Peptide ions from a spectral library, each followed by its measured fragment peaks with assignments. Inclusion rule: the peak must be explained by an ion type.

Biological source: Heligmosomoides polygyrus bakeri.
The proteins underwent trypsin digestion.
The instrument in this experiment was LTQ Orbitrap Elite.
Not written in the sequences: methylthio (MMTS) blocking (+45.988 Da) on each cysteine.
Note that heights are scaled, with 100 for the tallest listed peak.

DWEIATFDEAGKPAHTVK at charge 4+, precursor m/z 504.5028
274.119 = 100 a2
650.340 = 88 y12^2
576.805 = 76 y11^2
736.381 = 71 y14^2
700.863 = 70 y13^2
302.114 = 63 b2
652.380 = 55 y6
431.157 = 48 b3
120.080 = 48 imm. F
215.139 = 40 int EI-28
454.771 = 28 y9^2
519.292 = 28 y10^2
727.377 = 22 y14-18^2
284.104 = 20 b2-18
837.495 = 17 y8
510.287 = 16 y10-18^2
147.112 = 14 y1
567.797 = 11 y11-18^2
145.097 = 11 int AT-28
173.092 = 11 int AT
263.104 = 11 int FD
326.693 = 10 y6^2
544.241 = 10 b4
243.136 = 10 int EI
691.861 = 9 y13-18^2
419.251 = 8 y8^2
Conf.: 0.99

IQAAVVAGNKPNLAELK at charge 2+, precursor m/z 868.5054
242.151 = 100 b2
1154.654 = 91 y11
1253.723 = 83 y12
384.225 = 77 b4
313.189 = 75 b3
1083.617 = 67 y10
747.937 = 57 y15^2
483.294 = 56 b5
784.458 = 49 y7
260.197 = 33 y2
1352.793 = 31 y13
370.209 = 31 int QAAV
1494.865 = 28 y15
811.966 = 27 y16^2
712.419 = 25 y14^2
582.364 = 23 b6
341.216 = 21 int AAVV
859.998 = 20 prec-17^2
455.302 = 18 a5
676.902 = 17 y13^2
1423.829 = 16 y14
271.140 = 13 int QAA
389.240 = 13 y3
627.365 = 13 y12^2
1476.824 = 13 b15
147.112 = 12 y1
1026.595 = 12 y9
460.278 = 12 y4
225.123 = 12 b2-17
912.554 = 11 y8
653.401 = 11 b7
803.456 = 10 y16-17^2
738.916 = 10 b15^2
Conf.: 0.99

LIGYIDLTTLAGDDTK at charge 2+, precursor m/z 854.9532
199.180 = 100 a2
1149.562 = 73 y11
1482.732 = 59 y14
227.175 = 50 b2
1262.647 = 48 y12
419.265 = 46 a4
921.453 = 44 y9
284.197 = 42 b3
447.260 = 34 b4
606.274 = 29 y6
820.406 = 26 y8
334.176 = 26 int IGY
535.236 = 25 y5
1034.537 = 22 y10
136.075 = 13 imm. Y
675.374 = 11 b6
449.204 = 11 int GYID
248.161 = 10 y2
221.092 = 9 int GY
193.097 = 9 int GY-28
1425.712 = 9 y13
363.188 = 6 y3
845.956 = 5 prec-18^2
560.345 = 5 b5
147.112 = 4 y1
1131.551 = 4 y11-18
478.215 = 4 y4
Conf.: 0.99

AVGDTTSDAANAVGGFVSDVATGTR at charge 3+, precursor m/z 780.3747
806.400 = 100 y8
1166.579 = 79 y12
120.080 = 48 imm. F
905.473 = 43 y9
1074.468 = 38 b12
505.273 = 28 y5
719.366 = 25 y7
1109.556 = 25 y11
1003.431 = 23 b11
143.117 = 19 a2
333.189 = 18 y3
604.341 = 18 y6
434.236 = 16 y4
1052.535 = 13 y10
1287.579 = 13 b15
818.353 = 12 b9
262.119 = 11 int GGF
1056.449 = 9 b12-18
1265.646 = 8 y13
1173.534 = 8 b13
173.090 = 8 int AT
Conf.: 0.99